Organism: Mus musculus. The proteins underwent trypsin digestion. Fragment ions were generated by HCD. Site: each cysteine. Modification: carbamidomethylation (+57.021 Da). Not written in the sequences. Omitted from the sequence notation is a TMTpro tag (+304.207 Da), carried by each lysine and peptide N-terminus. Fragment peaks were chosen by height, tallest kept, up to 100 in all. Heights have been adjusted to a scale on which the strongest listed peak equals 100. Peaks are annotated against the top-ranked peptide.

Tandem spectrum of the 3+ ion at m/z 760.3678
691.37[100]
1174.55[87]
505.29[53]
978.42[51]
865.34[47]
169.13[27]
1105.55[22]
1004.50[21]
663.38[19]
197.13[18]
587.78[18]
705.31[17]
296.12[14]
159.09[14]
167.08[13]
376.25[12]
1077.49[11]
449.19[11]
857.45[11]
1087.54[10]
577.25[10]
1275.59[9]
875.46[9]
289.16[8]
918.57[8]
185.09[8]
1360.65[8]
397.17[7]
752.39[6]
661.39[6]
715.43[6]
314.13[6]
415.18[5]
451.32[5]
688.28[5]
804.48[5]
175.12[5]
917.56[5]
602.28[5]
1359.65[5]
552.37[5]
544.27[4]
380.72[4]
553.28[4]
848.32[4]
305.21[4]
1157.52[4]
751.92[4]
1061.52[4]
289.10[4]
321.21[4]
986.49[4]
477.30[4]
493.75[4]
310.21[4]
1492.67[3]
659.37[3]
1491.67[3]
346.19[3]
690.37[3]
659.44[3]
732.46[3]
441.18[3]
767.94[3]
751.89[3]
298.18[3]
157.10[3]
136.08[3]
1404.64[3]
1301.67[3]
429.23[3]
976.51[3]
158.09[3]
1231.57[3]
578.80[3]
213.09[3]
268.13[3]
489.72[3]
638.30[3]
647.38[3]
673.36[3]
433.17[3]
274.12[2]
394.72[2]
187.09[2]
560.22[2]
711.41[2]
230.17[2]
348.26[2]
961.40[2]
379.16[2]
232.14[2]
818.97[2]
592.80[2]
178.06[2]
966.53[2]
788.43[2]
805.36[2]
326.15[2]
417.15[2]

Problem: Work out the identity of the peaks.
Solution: 175.12 (y1 +R), 232.14 (y2 +G), 289.16 (y3 +G), 449.19 (y4 +C), 577.25 (y5 +Q), 705.31 (y6 +Q), 865.34 (y7 +C), 433.17 (y7++), 978.42 (y8 +L), 489.72 (y8++), 1077.49 (y9 +V), 1174.55 (y10 +P), 587.78 (y10++), 1275.59 (y11 +T), 638.30 (y11++), 1404.64 (y12 +E), 1491.67 (y13 +S), 376.25 (b1 +A), 505.29 (b2 +E), 691.37 (b3 +W), 788.43 (b4 +P), 875.46 (b5 +S), 1004.50 (b6 +E), 1105.55 (b7 +T), 1301.67 (b9 +PV), 158.09 (y1-NH3), 560.22 (y5-NH3), 688.28 (y6-NH3), 848.32 (y7-NH3), 961.40 (y8-NH3), 1157.52 (y10-NH3), 673.36 (b3-H2O), 857.45 (b5-H2O), 986.49 (b6-H2O), 1087.54 (b7-H2O), 348.26 (a1), 477.30 (a2), 663.38 (a3), 976.51 (a6), 157.10 (int(PS-CO)), 167.08 (int(PS-H2O)), 169.13 (int(PV-CO)), 185.09 (int(PS)), 197.13 (int(PV)), 274.12 (int(LC)), 289.10 (int(CQ)), 296.12 (int(PSE-H2O)), 298.18 (int(TPV)), 310.21 (int(PVL)), 314.13 (int(PSE)), 415.18 (int(PSET)), 417.15 (int(CQQ)), 159.09 (Imm-W), 305.21 (cleaved tag), 1492.67 (y13 isotope)

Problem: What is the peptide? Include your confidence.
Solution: AEWPSETPVLCQQCGGR 99%

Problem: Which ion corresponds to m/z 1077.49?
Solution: m/z 1077.49 is due to y9, that is, the last 9 residues (VLCQQCGGR), charge 1+.

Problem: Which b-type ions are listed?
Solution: b1, b2, b3, b4, b5, b6, b7 and b9.

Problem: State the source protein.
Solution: (E3-independent) E2 ubiquitin-conjugating enzyme UBE2O (Ube2o, Q6ZPJ3), residues 897 to 913.

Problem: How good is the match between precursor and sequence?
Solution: By calculation the m/z is 760.3671, which means an error of +0.9 ppm.